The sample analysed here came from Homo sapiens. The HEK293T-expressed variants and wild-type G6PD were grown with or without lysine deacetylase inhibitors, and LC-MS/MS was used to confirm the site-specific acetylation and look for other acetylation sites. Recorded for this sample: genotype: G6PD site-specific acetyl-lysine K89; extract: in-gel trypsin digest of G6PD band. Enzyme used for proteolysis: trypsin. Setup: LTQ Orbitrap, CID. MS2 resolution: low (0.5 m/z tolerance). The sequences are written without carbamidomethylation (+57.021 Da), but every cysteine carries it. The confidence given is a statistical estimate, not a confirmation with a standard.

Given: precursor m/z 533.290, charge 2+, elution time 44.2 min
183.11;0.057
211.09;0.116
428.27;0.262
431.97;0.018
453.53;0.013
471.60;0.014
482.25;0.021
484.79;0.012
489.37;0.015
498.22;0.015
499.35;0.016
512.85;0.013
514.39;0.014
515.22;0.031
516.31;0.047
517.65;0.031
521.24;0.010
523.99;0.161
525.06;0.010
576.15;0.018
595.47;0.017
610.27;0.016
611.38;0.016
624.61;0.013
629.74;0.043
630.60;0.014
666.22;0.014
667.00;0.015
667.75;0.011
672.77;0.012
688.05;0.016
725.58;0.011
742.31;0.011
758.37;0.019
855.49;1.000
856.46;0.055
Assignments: 482.25 -> y4+; 855.49 -> y7+; 428.27 -> y7++; 211.09 -> b2+; 183.11 -> a2+; 523.99 -> precursor-H2O++; 856.46 -> y7+ M+1
Candidate sequences:
- PIPYIYGSR	confident, 99%
Elemental formula: C51H76N12O13 | Bond coverage: 2 of 8 | Protein match: Glucose-6-phosphate 1-dehydrogenase (G6PD, P11413) | Precursor neutral mass: 1064.565 Da | Order not fixed by the main ion series: P1-I2, P3-I5, Y6-R9